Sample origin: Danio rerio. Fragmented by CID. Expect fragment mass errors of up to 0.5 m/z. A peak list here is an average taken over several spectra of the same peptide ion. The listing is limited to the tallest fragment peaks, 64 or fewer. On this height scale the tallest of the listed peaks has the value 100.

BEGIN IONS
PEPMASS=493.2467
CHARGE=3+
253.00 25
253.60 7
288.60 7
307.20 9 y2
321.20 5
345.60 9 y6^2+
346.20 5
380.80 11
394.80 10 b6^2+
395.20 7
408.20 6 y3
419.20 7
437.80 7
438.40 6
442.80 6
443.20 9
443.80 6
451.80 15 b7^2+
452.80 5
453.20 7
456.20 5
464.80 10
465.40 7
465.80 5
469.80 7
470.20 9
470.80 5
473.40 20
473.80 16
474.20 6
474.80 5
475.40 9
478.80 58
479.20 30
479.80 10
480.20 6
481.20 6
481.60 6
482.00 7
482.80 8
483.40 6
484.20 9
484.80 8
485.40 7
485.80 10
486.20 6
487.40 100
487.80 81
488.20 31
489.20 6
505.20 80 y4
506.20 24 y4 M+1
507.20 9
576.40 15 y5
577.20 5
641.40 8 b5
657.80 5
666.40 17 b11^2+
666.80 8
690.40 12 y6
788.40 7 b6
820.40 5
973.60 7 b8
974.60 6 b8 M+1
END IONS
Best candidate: LHQVYFNAPTC[Carbamidomethyl]K 99%
Formula: C67H100N18O18S; Calculated monoisotopic mass: 1476.7184 Da